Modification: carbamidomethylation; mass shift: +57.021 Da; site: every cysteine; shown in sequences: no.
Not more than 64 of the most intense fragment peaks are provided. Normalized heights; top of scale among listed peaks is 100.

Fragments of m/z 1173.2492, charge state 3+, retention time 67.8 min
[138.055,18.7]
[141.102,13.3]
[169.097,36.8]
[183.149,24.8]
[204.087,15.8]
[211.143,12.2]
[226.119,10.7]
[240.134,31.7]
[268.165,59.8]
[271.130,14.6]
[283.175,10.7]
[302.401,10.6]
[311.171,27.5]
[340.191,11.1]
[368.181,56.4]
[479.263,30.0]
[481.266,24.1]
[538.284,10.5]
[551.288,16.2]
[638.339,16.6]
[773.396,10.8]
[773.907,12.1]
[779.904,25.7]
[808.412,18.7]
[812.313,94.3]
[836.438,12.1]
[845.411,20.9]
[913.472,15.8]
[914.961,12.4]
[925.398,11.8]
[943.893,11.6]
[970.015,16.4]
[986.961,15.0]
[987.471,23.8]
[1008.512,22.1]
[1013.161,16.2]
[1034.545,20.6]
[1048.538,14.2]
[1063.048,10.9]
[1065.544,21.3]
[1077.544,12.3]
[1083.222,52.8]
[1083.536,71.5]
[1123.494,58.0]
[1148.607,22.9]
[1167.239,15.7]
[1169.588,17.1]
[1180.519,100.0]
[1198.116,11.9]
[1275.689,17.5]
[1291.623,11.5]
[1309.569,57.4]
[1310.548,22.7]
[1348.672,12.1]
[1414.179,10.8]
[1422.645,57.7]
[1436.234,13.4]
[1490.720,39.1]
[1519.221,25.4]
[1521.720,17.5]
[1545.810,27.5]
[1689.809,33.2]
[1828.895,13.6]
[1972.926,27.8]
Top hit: [Formyl]-LEPLGPGGVSGRPGKDPGEPAVLEGPTLPCCYGR
Reliability: 35%
Alternative assignments: none of these 65%
Observed mass: 3516.726 Da
Peaks accounted for: 812.313 = y(6), 925.398 = y(7), 1123.494 = y(9), 1180.519 = y(10), 1309.569 = y(11), 1422.645 = y(12), 1521.720 = y(13), 1689.809 = y(15), 845.411 = y(15)^2, 1972.926 = y(18), 986.961 = y(18)^2, 1490.720 = y(29)^2, 1519.221 = y(30)^2, 271.130 = b(2), 368.181 = b(3), 481.266 = b(4), 538.284 = b(5), 1148.607 = b(12), 1545.810 = b(16), 773.396 = b(16)^2, 1828.895 = b(19), 914.961 = b(19)^2, 1048.538 = b(22)^2, 1169.588 = b(24)^2, 1198.116 = b(25)^2, 340.191 = a(3), 1167.239 = precursor-H2O^3, 141.102 = internal PA-CO, 169.097 = internal PA, 183.149 = internal PL-CO, 211.143 = internal PL, 268.165 = internal PLG, 283.175 = internal PGK, 311.171 = internal PGGV, 479.263 = internal PLGPGG, 551.288 = internal PGEPAV, 773.907 = b(16)^2 iso1, 987.471 = y(18)^2 iso1

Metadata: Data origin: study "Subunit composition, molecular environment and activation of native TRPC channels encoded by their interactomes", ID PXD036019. Species in the dataset: Mus musculus and Rattus norvegicus. Recorded for this sample: material: brain plasma membrane-enriched fraction; genotype: TRPC1 knockout; treatment: affinity purification with anti-TRPC1 antibodies (1A+1B); extract: solubilised in ComplexioLyte CL-91. The protein sample was treated with trypsin for digestion.